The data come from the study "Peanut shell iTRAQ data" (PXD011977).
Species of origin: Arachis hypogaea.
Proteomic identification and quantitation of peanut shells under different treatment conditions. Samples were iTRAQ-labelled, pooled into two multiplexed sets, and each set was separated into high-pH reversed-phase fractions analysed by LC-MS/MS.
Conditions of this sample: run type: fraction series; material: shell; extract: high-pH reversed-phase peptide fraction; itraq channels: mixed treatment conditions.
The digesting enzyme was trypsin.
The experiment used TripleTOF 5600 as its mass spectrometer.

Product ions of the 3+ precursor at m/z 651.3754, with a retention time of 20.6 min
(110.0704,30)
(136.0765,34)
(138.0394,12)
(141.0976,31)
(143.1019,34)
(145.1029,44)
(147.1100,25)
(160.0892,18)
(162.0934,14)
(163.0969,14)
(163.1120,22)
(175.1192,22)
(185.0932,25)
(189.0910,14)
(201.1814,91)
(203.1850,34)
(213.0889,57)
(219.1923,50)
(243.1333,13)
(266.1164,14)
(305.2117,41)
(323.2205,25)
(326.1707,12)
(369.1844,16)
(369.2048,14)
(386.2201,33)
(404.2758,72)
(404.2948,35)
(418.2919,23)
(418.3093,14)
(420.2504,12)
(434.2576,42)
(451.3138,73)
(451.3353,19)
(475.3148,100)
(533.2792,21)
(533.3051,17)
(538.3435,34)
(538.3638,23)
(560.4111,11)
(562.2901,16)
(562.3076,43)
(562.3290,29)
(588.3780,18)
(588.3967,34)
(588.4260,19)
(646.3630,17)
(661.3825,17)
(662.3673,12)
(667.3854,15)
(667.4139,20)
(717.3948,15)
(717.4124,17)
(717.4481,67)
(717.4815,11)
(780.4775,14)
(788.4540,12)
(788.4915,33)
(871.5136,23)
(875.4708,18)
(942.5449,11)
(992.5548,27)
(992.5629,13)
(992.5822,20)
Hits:
#1 [iTRAQ8plex]-VALEATAPDLESK[iTRAQ8plex] | 99%
Chemical formula: C72[13C]14H146N20[15N]2O28 | Monoisotopic mass: 1951.1087 Da | Precursor error: -2.2 ppm | Bonds covered: 10 of 12 | Order not shown by the fragments: T6-A7, P8-D9
Ions assigned:
305.2117,tag ion
326.1707,int PDL
404.2758,b1
451.3138,y1
475.3148,b2
538.3435,y2
560.4111,a3
588.3967,b3
667.3854,y3
717.4481,b4
780.4775,y4
788.4915,b5
871.5136,b6-18
942.5449,b7-18
992.5548,y6